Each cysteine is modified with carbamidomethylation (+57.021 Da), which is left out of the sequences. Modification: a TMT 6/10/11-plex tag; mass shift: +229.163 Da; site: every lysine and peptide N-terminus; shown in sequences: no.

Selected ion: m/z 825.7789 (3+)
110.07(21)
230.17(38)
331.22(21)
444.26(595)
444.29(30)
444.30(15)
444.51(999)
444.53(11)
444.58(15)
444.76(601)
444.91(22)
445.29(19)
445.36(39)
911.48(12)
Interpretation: TIHSQDQEHGHKENK
Certainty: 0.60
Identified fragments:
110.07(21) H immonium
230.17(38) whole tag
331.22(21) b1
444.26(595) unassigned
444.29(30) unassigned
444.30(15) b2
444.51(999) unassigned
444.53(11) unassigned
444.58(15) unassigned
444.76(601) unassigned
444.91(22) unassigned
445.29(19) unassigned
445.36(39) unassigned
911.48(12) b6

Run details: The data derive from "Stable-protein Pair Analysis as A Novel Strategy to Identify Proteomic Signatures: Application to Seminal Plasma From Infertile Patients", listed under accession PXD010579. Organism(s): Homo sapiens. Recorded for this sample: material: seminal plasma. Digestion protease: trypsin. Run on LTQ Orbitrap Velos, fragmented with HCD.